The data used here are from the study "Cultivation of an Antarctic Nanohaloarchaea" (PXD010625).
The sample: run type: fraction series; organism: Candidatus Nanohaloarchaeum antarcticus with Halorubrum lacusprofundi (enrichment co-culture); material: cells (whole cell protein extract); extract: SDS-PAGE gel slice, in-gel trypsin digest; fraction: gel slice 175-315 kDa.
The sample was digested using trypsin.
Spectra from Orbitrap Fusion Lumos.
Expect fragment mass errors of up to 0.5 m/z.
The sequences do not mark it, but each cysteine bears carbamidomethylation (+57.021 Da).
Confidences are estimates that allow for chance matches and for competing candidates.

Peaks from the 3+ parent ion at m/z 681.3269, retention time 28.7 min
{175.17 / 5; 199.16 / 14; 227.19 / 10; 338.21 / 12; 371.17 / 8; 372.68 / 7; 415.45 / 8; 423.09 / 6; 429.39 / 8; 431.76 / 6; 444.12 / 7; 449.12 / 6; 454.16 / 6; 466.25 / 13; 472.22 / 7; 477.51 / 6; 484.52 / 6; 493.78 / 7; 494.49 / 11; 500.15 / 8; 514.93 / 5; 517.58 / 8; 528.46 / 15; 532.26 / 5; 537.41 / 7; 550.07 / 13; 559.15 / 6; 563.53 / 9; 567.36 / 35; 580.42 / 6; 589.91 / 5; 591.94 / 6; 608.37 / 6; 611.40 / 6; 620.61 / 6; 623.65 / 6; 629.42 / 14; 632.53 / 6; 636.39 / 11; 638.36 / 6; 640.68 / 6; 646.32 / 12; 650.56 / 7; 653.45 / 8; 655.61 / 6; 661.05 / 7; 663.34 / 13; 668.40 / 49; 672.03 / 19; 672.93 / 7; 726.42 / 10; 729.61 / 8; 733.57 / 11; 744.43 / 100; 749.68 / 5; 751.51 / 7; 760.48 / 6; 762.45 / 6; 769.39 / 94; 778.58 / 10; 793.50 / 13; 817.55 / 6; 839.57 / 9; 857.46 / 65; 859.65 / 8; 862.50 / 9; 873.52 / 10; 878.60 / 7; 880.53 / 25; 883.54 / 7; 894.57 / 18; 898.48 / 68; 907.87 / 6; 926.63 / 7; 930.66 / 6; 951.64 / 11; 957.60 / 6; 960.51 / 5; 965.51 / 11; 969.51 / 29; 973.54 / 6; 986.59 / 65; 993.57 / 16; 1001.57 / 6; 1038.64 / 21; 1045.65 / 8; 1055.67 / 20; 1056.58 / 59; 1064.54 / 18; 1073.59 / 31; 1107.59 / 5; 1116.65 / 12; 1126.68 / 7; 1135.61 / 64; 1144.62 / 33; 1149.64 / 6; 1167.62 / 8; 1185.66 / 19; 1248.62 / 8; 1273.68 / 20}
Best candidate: ERLTEDIESAETTTQYR - 99%
Modifications: none
Formula: C84H136N24O35
Theoretical neutral mass: 2040.9600 Da
Precursor error: -0.5 ppm
Explained intensity: 54%
Bonds covered: 12 of 16
Measured neutral mass: 2040.959 Da
Residues whose order the peaks leave open: E1-E5
Fragment assignments:
| m/z | ion |
|---|---|
| 175.17 | y1 |
| 338.21 | y2 |
| 429.39 | b7++ |
| 466.25 | y3 |
| 493.78 | b8++ |
| 528.46 | b9-H2O++ |
| 537.41 | b9++ |
| 567.36 | y4 |
| 611.40 | b5-H2O |
| 629.42 | b5 |
| 668.40 | y5 |
| 726.42 | b6-H2O |
| 744.43 | b6 |
| 751.51 | y6-H2O |
| 769.39 | y6 |
| 839.57 | b7-H2O |
| 857.46 | b7 |
| 880.53 | y7-H2O |
| 898.48 | y7 |
| 969.51 | y8 |
| 986.59 | b8 |
| 1056.58 | y9 |
| 1073.59 | b9 |
| 1144.62 | b10 |
| 1167.62 | y10-H2O |
| 1185.66 | y10 |
| 1273.68 | b11 |